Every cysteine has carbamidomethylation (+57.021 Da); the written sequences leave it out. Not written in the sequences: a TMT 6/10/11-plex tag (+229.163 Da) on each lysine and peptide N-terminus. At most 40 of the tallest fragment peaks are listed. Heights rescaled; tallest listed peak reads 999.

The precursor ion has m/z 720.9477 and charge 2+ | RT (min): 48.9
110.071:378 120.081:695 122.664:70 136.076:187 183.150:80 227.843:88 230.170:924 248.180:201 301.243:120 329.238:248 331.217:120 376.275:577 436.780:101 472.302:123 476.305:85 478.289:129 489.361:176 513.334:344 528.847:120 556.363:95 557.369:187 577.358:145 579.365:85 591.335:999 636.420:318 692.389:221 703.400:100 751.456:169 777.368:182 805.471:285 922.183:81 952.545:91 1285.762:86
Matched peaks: 376.275 is y1; 489.361 is y2; 636.420 is y3; 751.456 is y4; 331.217 is b1; 478.289 is b2; 577.358 is b3; 805.471 is b5; 952.545 is b6; 120.081 is Imm-F; 230.170 is whole tag
Top candidate: TFVLN[+0.9840]FIK (prob. 0.99)
Chemical formula: C65[13C]8H115N11[15N]2O16; Error: +1.0 ppm; Backbone bonds with an ion: 7 of 7; Organism: Homo sapiens; Measured neutral mass: 1439.881 Da; Residues the ladder does not order: none

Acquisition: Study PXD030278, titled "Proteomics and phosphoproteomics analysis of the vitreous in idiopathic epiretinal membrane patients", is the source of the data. The sample was obtained from Homo sapiens. Conditions of this sample: material: vitreous humor. The sample was digested using trypsin. Spectra from Orbitrap Exploris 480, fragmentation method HCD.